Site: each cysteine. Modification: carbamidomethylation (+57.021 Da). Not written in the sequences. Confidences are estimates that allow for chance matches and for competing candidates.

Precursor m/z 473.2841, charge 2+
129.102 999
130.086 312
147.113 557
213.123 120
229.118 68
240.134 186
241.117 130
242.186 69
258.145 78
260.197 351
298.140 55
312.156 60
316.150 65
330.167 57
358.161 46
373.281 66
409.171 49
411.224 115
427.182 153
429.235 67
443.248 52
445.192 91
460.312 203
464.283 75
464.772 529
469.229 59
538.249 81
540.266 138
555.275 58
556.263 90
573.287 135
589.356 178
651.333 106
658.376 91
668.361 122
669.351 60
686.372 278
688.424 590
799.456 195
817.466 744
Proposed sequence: KEVESILK
Assignment confidence: almost certain, 99%
Modified residues: none; Neutral mass: 944.554 Da; Residues whose order the peaks leave open: none
Peak assignments: 147.113 is y1 | 260.197 is y2 | 373.281 is y3 | 460.312 is y4 | 589.356 is y5 | 688.424 is y6 | 817.466 is y7 | 258.145 is b2 | 573.287 is b5 | 686.372 is b6 | 799.456 is b7 | 129.102 is y1-H2O | 130.086 is y1-NH3 | 242.186 is y2-H2O | 240.134 is b2-H2O | 241.117 is b2-NH3 | 469.229 is b4-NH3 | 555.275 is b5-H2O | 556.263 is b5-NH3 | 668.361 is b6-H2O | 669.351 is b6-NH3 | 658.376 is a6 | 464.283 is p-H2O++ | 464.772 is p-NH3++ | 229.118 is int. EV | 298.140 is int. VES-H2O | 312.156 is int. ESI-H2O | 316.150 is int. VES | 330.167 is int. ESI | 358.161 is int. EVE | 429.235 is int. VESI | 443.248 is int. ESIL | 445.192 is int. EVES

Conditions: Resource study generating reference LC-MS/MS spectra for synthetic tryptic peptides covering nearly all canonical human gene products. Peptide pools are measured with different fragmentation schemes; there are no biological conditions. Recorded for this sample: run type: standard. Note that fragmentation was by HCD. Material: synthetic peptides.